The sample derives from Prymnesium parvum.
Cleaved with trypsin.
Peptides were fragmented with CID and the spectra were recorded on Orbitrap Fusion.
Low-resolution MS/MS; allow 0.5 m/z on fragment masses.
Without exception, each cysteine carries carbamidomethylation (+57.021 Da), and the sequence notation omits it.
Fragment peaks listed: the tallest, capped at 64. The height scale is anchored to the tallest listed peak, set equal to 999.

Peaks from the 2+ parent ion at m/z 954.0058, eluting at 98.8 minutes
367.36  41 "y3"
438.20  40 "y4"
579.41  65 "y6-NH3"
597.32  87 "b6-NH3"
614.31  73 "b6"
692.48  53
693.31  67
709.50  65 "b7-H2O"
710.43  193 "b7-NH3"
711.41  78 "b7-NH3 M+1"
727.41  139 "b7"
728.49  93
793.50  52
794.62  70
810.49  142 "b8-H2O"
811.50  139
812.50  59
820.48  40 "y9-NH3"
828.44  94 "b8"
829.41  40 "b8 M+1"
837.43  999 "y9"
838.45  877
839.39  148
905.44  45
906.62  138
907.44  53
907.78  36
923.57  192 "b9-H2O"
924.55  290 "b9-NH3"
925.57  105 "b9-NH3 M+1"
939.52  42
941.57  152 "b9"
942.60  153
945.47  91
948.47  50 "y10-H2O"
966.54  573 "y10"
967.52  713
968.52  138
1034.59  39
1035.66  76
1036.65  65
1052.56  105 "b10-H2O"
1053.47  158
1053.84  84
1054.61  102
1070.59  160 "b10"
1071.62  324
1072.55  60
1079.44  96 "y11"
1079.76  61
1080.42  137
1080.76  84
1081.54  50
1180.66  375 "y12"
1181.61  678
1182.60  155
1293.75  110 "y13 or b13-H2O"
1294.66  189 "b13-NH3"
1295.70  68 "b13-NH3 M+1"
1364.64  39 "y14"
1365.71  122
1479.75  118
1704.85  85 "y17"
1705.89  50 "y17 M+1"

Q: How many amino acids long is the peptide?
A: A total of 19 residues.

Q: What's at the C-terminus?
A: Lysine (K)

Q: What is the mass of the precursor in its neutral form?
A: Subtract 1.00728 from the m/z and multiply the result by 2: 1905.997 Da.

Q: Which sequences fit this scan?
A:
1) TTLLNAITLEPSGGTAYGK (secure, 99%)

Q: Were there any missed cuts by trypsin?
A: Zero missed sites.

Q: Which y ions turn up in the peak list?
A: y3, y4, y9, y10, y11, y12, y14 and y17.

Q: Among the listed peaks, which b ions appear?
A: b6, b7, b8, b9 and b10.